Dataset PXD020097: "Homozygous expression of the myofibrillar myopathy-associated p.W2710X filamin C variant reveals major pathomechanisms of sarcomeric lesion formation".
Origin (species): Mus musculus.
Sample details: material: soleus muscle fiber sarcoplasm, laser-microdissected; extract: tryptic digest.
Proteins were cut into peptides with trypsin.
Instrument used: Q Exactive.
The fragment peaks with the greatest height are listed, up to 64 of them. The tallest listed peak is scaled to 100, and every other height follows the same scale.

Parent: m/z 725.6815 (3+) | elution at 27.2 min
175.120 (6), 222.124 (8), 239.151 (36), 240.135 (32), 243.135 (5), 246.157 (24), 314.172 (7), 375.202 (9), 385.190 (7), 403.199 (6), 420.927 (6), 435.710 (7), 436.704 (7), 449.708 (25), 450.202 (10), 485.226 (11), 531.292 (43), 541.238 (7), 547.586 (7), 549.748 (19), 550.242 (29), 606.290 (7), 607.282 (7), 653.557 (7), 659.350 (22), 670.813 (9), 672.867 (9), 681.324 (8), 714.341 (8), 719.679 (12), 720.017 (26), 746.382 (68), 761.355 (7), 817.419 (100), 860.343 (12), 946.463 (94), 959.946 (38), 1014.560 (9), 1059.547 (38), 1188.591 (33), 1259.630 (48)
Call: QKYEETHAELEASQK[+27.9949]EAR (fairly high, 90%)
Monoisotopic mass: 2174.0240 Da
Matched intensity: 88%
Source protein: Myosin-2 (Myh2, G3UW82)
Location: 1465-1482
Neutral mass: 2174.023 Da
Annotated peaks:
| m/z | ion |
|---|---|
| 175.120 | y1 |
| 239.151 | b2-H2O |
| 240.135 | b2-NH3 |
| 243.135 | internal-EL |
| 246.157 | y2 |
| 314.172 | internal-AEL |
| 375.202 | y3 |
| 403.199 | b3-NH3 |
| 449.708 | b7-H2O(2+) |
| 450.202 | b7-NH3(2+) |
| 485.226 | b8-H2O(2+) |
| 531.292 | y4 |
| 549.748 | b9-H2O(2+) |
| 550.242 | b9-NH3(2+) |
| 606.290 | b10-H2O(2+) |
| 659.350 | y5 |
| 670.813 | b11-H2O(2+) |
| 719.679 | parent-H2O(3+) |
| 720.017 | parent-H2O(3+) isotope |
| 746.382 | y6 |
| 761.355 | b6-H2O |
| 817.419 | y7 |
| 946.463 | y8 |
| 959.946 | y16(2+) |
| 1059.547 | y9 |
| 1188.591 | y10 |
| 1259.630 | y11 |